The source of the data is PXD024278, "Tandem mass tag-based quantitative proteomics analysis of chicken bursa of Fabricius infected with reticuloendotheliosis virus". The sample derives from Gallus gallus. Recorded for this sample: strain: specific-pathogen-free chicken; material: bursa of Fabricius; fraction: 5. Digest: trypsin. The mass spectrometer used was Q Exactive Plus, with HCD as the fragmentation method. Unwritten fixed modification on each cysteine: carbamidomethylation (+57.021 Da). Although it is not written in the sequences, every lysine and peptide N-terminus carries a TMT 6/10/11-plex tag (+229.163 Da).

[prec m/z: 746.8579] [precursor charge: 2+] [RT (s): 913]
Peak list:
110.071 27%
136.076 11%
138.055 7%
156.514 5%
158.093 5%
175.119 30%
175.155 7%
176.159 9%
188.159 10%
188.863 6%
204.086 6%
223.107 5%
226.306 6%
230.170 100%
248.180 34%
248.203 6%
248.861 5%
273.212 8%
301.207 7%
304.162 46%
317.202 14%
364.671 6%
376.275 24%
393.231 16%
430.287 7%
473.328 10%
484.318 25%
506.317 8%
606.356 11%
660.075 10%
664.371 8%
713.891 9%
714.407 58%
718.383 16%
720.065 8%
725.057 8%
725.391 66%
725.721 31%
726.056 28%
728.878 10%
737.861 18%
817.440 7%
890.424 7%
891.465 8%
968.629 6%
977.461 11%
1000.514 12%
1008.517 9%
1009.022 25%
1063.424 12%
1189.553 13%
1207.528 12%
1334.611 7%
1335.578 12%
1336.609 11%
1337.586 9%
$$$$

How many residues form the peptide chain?
Residues: 11.

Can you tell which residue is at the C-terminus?
It is arginine (R).

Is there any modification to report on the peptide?
No, nothing to report.

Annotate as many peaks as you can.
| m/z | ion |
|---|---|
| 158.093 | y1-NH3 |
| 175.119 | y1 |
| 230.170 | tag ion |
| 304.162 | y2 |
| 317.202 | b1 |
| 430.287 | b2 |
| 718.383 | b5 |
| 737.861 | precursor-H2O^2 |
| 817.440 | b6 |
| 977.461 | b7 |
| 1063.424 | y9 |
| 1189.553 | b9 |

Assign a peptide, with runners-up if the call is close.
#1 SLCAGVCPDER	0.99

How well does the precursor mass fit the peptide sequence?
The error is 0.0 ppm, given a calculated m/z of 746.8579.

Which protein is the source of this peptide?
Charged multivesicular body protein 7 (CHMP7, Q5ZJB7), residues 183 to 193.

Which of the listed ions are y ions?
y1, y2 and y9.

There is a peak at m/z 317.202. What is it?
You are looking at b1 at m/z 317.202, which corresponds to the first residue (S), charge 1+.